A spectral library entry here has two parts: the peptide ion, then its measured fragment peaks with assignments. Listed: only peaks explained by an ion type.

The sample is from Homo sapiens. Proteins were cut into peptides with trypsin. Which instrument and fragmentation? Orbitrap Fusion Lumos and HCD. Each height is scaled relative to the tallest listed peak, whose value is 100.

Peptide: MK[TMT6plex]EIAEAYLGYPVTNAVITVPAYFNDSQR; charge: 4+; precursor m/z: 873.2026
136.0751 19 [Imm-Y]
141.1017 4 [int(PA-CO)]
169.0965 5 [int(PA)]
169.1329 8 [int(PV-CO)]
173.0915 3 [int(AE-CO)]
175.1181 4 [y_1]
197.1276 7 [int(PV)]
201.0865 7 [int(AE)]
215.1383 3 [int(IT)]
216.0970 3 [int(TN)]
230.1694 5 [tag ion]
272.1235 6 [int(AEA)]
280.1657 4 [int(PVT-H2O)]
285.1559 3 [int(NAV)]
287.1344 5 [int(TNA)]
298.1760 6 [int(PVT)]
332.1603 4 [int(PAY)]
386.2044 6 [int(VTNA)]
390.2100 16 [y_3]
412.2197 5 [int(PVTN)]
483.2569 19 [int(PVTNA)]
487.3082 5 [int(K[TMT6plex]E)]
489.3052 6 [b_2]
501.7786 8 [b_7^2]
505.2368 3 [y_4]
549.2555 6 [y_9^2]
582.3250 12 [int(PVTNAV)]
583.3170 7 [b_8^2]
618.3467 13 [b_3]
619.2731 3 [y_5]
668.3629 4 [b_10^2]
731.4319 9 [b_4]
766.3480 7 [y_6]
802.4648 6 [b_5]
929.4106 11 [y_7]
931.5092 9 [b_6]
1000.4449 6 [y_8]
1002.5460 13 [b_7]
1080.4767 5 [y_9-NH3]
1097.5006 100 [y_9]
1165.6051 8 [b_8]
1196.5713 5 [y_10]
1197.5709 5 [y_10 iso1]
1278.6998 3 [b_9]
1297.6174 12 [y_11]
1335.7168 5 [b_10]
1410.6987 8 [y_12]
1498.7742 5 [b_11]
1509.7708 3 [y_13]
Match confidence: 0.99